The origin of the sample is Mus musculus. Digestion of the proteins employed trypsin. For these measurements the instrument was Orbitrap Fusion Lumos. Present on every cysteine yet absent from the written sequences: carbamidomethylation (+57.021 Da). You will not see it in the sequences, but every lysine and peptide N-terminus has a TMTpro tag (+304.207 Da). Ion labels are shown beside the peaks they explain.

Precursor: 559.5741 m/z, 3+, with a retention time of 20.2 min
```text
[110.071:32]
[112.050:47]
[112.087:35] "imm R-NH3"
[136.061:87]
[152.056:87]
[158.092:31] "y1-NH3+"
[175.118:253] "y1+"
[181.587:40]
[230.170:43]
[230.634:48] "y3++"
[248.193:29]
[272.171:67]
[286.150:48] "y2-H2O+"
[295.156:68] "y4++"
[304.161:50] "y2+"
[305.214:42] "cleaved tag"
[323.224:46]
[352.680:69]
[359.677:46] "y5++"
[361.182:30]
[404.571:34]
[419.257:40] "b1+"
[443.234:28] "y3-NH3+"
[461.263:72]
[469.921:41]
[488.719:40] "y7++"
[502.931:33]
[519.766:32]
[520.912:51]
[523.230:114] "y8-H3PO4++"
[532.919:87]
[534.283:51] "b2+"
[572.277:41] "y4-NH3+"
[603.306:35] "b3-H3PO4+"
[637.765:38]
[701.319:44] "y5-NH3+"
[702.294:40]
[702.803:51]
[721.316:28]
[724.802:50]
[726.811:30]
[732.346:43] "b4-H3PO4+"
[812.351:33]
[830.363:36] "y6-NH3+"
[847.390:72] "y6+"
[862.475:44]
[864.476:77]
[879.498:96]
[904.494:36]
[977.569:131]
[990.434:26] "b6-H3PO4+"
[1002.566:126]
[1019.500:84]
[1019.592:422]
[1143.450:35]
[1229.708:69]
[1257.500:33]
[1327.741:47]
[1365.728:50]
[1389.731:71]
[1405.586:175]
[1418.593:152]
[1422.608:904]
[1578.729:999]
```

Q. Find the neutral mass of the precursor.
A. 1675.700 Da, which is the difference m/z − 1.00728 multiplied by 3.

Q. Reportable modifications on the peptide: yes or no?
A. Yes, this peptide carries phosphorylation on S3.

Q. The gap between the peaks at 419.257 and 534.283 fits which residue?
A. The step is 115.026; aspartate (D) has residue mass 115.027 and matches it.

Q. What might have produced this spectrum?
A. NDS(+79.97)EEEERER (0.99)

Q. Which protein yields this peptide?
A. PAX3- and PAX7-binding protein 1 (Paxbp1, P58501), residues 14 to 23.

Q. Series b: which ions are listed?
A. b1 and b2.

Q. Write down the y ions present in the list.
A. y1, y2, y3, y4, y5, y6 and y7.

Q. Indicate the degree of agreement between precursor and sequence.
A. The error is -0.4 ppm relative to the theoretical m/z of 559.5743.